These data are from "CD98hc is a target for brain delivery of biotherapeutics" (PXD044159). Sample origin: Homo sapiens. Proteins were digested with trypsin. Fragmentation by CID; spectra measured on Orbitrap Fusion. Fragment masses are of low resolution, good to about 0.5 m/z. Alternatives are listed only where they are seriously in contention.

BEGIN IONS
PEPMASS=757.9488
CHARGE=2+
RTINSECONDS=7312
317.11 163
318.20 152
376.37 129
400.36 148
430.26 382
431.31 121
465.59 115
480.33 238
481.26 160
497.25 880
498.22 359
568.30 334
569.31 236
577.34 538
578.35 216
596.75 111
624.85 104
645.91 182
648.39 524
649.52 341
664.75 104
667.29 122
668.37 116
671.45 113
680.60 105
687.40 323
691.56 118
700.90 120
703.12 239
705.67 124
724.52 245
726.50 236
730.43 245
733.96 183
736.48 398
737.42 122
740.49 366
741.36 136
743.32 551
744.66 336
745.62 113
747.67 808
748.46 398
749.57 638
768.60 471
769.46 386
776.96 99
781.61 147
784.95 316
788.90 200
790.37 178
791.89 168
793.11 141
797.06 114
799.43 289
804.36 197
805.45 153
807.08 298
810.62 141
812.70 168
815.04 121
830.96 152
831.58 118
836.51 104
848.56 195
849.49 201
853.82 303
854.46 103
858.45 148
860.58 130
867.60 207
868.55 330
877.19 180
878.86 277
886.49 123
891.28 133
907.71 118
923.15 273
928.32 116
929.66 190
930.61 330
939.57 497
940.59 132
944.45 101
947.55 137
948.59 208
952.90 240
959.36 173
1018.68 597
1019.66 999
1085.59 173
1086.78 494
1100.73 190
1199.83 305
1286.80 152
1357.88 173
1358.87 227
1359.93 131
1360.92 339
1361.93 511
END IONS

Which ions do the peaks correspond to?
mz,ion
400.36,y4
497.25,y5 +P
568.30,y6 +A
667.29,y7 +V
768.60,y8 +T
867.60,y9 +V
1085.59,y11 +FA
317.11,b1 +(+229.16)-S
430.26,b2 +L
577.34,b3 +F
648.39,b4 +A
848.56,b6 +VT
947.55,b7 +V
1018.68,b8 +A
849.49,y9-H2O
431.31,b2 iso1
498.22,y5 iso1
578.35,b3 iso1

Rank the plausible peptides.
(+229.16)-SLFAVTVAPPGAR (very high, 99%)

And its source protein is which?
Heterogeneous nuclear ribonucleoprotein U (HNRNPU, Q00839), residues 192 to 204.

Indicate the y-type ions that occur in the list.
y4, y5, y6, y7, y8, y9 and y11.

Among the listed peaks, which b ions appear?
b1, b2, b3, b4, b6, b7 and b8.